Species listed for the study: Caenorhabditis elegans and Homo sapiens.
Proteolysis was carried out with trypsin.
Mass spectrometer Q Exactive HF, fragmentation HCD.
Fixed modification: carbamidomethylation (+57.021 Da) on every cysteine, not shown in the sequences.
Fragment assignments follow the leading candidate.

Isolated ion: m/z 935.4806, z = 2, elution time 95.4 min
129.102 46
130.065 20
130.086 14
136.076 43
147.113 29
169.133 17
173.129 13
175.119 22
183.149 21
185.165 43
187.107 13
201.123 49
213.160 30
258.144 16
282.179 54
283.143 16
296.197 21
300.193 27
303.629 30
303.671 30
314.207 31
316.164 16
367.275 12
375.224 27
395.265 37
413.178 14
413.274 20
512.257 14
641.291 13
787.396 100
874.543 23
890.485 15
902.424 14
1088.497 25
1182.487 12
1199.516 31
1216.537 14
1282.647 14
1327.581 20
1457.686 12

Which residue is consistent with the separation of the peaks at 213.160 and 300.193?
Gap: 87.033 | Match: serine (S) | Residue mass: 87.032

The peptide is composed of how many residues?
Number of residues: 16.

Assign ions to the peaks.
  147.113 y1 +K
  375.224 y3 +VE
  787.396 y6 +PWE
  902.424 y7 +D
  1088.497 y9 +GE
  1216.537 y10 +Q
  1457.686 y12 +LQ
  213.160 b2 +VI
  300.193 b3 +S
  413.274 b4 +L
  129.102 y1-H2O
  130.086 y1-NH3
  258.144 y2-H2O
  1199.516 y10-NH3
  1327.581 y11-NH3
  282.179 b3-H2O
  395.265 b4-H2O
  185.165 a2
  173.129 internal IS-CO
  201.123 internal IS
  296.197 internal ISL-H2O
  314.207 internal ISL
  641.291 internal PWEVE

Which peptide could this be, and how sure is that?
{"VISLLQQGEDPWEVEK": "99%"}